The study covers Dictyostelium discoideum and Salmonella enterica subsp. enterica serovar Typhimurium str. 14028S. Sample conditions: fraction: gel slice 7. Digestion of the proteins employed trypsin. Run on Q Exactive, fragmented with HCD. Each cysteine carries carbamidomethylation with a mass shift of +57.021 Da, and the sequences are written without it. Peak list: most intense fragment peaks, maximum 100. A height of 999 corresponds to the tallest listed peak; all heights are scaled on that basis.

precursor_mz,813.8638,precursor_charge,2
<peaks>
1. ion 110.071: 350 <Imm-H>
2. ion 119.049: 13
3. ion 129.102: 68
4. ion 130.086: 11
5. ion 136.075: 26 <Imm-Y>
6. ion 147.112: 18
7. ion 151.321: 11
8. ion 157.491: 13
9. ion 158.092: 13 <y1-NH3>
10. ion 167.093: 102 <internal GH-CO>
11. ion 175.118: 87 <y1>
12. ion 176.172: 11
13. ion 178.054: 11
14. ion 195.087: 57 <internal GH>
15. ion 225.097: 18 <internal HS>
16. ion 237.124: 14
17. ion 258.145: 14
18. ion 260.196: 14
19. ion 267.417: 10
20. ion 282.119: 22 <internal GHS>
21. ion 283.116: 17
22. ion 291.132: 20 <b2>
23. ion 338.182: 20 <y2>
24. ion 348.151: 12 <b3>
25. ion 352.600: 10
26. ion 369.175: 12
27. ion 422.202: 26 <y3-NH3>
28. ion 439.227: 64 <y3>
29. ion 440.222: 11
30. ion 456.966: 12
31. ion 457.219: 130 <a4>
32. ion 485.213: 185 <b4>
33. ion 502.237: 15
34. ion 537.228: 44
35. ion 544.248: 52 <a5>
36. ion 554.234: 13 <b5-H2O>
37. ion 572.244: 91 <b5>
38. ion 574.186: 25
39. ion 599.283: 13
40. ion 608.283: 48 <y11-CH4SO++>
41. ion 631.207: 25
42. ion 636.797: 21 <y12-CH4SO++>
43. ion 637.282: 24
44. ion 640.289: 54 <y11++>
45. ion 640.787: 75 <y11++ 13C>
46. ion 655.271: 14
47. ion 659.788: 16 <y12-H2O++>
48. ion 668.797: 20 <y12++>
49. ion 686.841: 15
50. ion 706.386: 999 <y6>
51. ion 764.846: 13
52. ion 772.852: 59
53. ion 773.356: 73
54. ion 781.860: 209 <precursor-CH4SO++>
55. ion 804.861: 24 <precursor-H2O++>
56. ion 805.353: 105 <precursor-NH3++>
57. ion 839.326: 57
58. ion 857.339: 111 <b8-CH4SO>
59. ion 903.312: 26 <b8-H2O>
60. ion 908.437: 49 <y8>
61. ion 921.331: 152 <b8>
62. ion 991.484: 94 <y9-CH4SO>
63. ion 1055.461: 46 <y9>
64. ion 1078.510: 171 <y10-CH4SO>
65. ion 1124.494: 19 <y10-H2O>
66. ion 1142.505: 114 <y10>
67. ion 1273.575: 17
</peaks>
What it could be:
- (+27.99)-YVGHSM(+15.99)SDPGITYR: 0.90
Modifications: formylation on the N-terminus and oxidation on M6
Calculated monoisotopic mass: 1625.7144 Da
Bond coverage: 9 of 13
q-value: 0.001
Protein's organism: Dictyostelium discoideum
Neutral mass: 1625.713 Da
Order not shown by the fragments: Y1-V2, S7-D8, P9-I11